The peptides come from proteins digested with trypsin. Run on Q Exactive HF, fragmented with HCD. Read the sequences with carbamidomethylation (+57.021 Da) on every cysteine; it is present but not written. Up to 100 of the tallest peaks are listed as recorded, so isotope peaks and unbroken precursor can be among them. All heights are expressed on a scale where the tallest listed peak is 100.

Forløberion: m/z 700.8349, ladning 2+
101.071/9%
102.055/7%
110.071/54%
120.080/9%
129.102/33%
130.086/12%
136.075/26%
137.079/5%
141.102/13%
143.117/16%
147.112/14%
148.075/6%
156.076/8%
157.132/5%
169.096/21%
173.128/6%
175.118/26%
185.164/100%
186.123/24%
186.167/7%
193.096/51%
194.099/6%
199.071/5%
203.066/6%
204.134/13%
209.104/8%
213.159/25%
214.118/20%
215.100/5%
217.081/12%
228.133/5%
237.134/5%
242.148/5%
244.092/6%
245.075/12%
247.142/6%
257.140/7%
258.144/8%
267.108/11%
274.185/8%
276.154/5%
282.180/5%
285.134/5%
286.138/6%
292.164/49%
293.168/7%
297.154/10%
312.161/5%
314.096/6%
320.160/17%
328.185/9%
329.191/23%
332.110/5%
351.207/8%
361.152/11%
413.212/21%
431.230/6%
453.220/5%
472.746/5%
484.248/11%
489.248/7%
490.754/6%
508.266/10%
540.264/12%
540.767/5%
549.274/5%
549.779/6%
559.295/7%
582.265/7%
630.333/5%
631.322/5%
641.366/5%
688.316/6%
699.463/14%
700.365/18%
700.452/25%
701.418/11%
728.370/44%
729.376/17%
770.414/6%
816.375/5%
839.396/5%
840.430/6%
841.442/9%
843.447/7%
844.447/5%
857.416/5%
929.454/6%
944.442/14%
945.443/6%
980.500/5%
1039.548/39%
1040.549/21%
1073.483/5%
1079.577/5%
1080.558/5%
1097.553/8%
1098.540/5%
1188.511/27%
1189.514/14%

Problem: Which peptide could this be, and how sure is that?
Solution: LVDESEPFAHEK
Estimated confidence: secure

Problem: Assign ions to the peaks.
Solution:
185.164 a2+
110.071 imm H
728.370 y6+
129.102 y1-H2O+
1188.511 y10+
213.159 b2+
413.212 y3+
729.376 y6+ isotope
147.112 y1+
944.442 y8+
1189.514 y10+ isotope
130.086 y1-NH3+
484.248 y4+
328.185 b3+
120.080 imm F
258.144 y2-H2O+
582.265 internal-PFAHE
102.055 imm E
186.167 a2+ isotope
945.443 y8+ isotope
314.096 internal-DES-H2O
332.110 internal-DES
1073.483 y9+
276.154 y2+
857.416 y7+
453.220 internal-PFAH
839.396 y7-H2O+
631.322 y5+

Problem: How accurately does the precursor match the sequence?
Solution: Compared with the calculated m/z (700.8383), the error amounts to -4.8 ppm.

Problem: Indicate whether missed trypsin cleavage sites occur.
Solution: No site was missed.